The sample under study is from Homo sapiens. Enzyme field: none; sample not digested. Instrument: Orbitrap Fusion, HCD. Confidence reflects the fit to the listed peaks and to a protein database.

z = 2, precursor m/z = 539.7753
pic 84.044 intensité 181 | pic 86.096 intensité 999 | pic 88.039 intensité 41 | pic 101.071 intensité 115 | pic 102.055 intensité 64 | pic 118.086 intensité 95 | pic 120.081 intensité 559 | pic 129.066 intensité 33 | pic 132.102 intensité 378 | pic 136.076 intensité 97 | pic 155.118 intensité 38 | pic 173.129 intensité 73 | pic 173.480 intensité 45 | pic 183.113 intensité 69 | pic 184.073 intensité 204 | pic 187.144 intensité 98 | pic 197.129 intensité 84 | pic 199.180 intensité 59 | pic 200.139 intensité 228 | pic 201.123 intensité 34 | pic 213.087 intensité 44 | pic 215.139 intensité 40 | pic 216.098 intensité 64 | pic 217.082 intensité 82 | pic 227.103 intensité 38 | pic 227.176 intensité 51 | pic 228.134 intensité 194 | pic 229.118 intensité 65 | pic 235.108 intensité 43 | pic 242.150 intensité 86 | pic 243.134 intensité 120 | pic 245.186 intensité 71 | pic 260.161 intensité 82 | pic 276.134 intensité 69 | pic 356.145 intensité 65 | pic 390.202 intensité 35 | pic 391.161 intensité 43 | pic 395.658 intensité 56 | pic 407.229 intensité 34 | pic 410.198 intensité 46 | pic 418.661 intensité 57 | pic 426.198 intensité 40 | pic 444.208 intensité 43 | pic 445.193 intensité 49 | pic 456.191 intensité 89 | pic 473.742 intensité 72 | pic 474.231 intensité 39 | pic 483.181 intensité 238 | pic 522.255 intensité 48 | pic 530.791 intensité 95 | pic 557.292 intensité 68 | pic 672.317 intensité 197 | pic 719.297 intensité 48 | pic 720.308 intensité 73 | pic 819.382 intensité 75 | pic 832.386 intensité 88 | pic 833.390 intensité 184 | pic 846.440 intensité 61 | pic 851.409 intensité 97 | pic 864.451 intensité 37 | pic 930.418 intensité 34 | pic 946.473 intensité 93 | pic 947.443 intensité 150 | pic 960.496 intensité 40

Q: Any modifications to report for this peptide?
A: None.

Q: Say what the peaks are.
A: 84.044 immonium E-H2O, 86.096 immonium L/I, 88.039 immonium D, 101.071 immonium Q, 102.055 immonium E, 120.081 immonium F, 132.102 y1+, 173.129 int. LS-CO, 183.113 int. LS-H2O, 200.139 a2+, 201.123 int. LS, 217.082 int. SE, 228.134 b2+, 229.118 int. LD, 242.150 y2-H2O+, 243.134 y2-NH3+, 260.161 y2+, 276.134 int. FQ, 390.202 y3-NH3+, 391.161 int. DFQ, 407.229 y3+, 426.198 b4-H2O+, 444.208 b4+, 445.193 int. SELD, 522.255 y4+, 557.292 b5+, 672.317 b6+, 819.382 b7+, 833.390 y7-H2O+, 851.409 y7+, 930.418 b8-NH3+, 946.473 y8-H2O+, 947.443 b8+

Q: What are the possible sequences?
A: NLSELDFQL (confident)

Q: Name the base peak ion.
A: Identity of m/z 86.096: immonium L/I - the immonium ion of leucine or isoleucine.

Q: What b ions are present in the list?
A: b2, b4, b5, b6, b7 and b8.